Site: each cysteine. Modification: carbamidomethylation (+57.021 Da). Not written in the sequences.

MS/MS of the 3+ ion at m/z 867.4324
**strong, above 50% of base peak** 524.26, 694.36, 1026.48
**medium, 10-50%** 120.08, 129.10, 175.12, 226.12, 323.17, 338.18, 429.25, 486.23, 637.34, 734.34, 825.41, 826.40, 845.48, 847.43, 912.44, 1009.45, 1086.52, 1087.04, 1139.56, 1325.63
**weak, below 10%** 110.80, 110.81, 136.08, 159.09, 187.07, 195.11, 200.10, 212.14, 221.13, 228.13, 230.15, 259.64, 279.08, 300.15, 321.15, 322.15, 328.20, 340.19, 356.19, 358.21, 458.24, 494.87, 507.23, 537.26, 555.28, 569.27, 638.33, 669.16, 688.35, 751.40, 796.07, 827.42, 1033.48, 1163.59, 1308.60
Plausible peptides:
1) TKQAPPQYTFIGELNSMGIWYR, near certain
Modified residues: none
Elemental formula: C120H178N30O33S
Precursor error: -5.4 ppm
Intensity explained: 78%
Bonds covered: 14 of 21
Protein match: Multivesicular body subunit 12B (MVB12B, Q9H7P6)
Protein positions: 169-190
Protein's organism: Homo sapiens
Measured neutral mass: 2599.275 Da
Order not shown by the fragments: T1-K2, P5-Q7, Y8-I11, G12-E13
Fragment annotation: 175.12 -> y1 | 338.18 -> y2 | 524.26 -> y3 | 637.34 -> y4 | 694.36 -> y5 | 825.41 -> y6 | 912.44 -> y7 | 1026.48 -> y8 | 1139.56 -> y9 | 1325.63 -> y11 | 1086.52 -> y18++ | 230.15 -> b2 | 358.21 -> b3 | 429.25 -> b4 | 751.40 -> b7 | 638.33 -> b11++ | 321.15 -> y2-NH3 | 507.23 -> y3-NH3 | 1009.45 -> y8-NH3 | 1308.60 -> y11-NH3 | 212.14 -> b2-H2O | 340.19 -> b3-H2O | 195.11 -> PP internal | 200.10 -> QA internal | 226.12 -> PQ internal | 228.13 -> LN internal | 300.15 -> IGE internal | 323.17 -> PPQ internal | 328.20 -> KQA internal | 486.23 -> PPQY internal | 734.34 -> PPQYTF internal | 120.08 -> immonium F | 136.08 -> immonium Y | 159.09 -> immonium W

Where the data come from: The sample was sourced from Homo sapiens. Protein digestion was performed with trypsin. Ion dissociation was performed by HCD.